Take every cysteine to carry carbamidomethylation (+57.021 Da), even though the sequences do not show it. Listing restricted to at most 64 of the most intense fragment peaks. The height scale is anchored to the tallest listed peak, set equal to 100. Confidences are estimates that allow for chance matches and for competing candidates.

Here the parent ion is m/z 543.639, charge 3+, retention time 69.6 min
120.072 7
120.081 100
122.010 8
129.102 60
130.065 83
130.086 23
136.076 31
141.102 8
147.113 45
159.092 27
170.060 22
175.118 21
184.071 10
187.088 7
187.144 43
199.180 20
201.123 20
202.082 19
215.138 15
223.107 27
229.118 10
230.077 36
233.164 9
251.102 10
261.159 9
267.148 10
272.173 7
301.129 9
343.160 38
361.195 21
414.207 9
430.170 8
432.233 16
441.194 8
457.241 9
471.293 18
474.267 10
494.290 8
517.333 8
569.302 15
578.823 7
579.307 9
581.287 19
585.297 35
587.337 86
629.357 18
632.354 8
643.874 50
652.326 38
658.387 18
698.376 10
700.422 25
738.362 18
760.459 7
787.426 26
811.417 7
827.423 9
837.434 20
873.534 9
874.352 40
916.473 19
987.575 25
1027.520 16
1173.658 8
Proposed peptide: NDLIWNIKDELKK
Match confidence: 0.99
Not ruled out: none
Monoisotopic mass: 1627.8934 Da
Matched intensity: 36%
Cleavages seen: 9 of 12
Precursor neutral mass: 1627.895 Da
Assignments: 129.102 (y1-H2O), 130.086 (y1-NH3), 147.113 (y1), 159.092 (W immonium), 202.082 (a2), 230.077 (b2), 343.160 (b3), 494.290 (y8²⁺), 517.333 (y4), 578.823 (y9-NH3²⁺), 587.337 (y9²⁺), 632.354 (y5), 643.874 (y10²⁺), 700.422 (y11²⁺), 738.362 (b6-H2O), 760.459 (y6), 873.534 (y7), 987.575 (y8), 1173.658 (y9)

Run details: Organism: Homo sapiens. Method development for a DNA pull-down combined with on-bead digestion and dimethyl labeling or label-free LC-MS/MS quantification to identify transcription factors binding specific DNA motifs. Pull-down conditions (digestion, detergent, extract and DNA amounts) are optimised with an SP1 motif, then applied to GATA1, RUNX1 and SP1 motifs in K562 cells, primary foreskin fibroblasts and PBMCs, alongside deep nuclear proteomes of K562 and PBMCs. Precursors were fragmented using HCD.